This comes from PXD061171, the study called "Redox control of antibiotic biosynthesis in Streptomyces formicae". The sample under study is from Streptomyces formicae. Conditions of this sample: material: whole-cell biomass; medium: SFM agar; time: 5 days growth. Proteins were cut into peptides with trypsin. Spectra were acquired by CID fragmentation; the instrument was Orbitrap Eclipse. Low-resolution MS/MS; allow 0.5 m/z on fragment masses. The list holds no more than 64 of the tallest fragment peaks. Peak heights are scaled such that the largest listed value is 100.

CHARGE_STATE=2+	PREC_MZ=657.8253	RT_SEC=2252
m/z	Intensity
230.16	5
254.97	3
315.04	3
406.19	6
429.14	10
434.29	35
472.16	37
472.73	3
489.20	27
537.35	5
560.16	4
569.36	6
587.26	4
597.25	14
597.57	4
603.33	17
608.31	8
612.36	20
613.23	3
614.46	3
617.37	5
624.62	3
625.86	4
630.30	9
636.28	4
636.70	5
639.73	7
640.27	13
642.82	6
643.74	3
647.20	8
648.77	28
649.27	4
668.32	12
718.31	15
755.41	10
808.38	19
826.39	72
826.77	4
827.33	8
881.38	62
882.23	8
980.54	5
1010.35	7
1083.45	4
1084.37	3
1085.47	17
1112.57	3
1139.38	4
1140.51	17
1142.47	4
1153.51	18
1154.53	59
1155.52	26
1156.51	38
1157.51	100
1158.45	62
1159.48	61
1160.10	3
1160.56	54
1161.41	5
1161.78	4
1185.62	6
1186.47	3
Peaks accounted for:
489.20 y4
560.16 y5
647.20 y6
718.31 y7
881.38 y8
434.29 b1
597.25 b2
668.32 b3
755.41 b4
826.39 b5
980.54 b7
1140.51 b8
472.16 y4-NH3
630.30 y6-NH3
808.38 b5-H2O
406.19 a1
569.36 a2
640.27 a3
1112.57 a8
648.77 prec-H2O++
882.23 y8 M+1
Putative peptide: (+304.21)-EYASAPGC(+57.02)R
Match probability: 99%
Not ruled out: -
Calculated mass: 1313.6359 Da; Precursor error: +0.1 ppm; Share of listed intensity explained: 40%; Order not shown by the fragments: P6-G7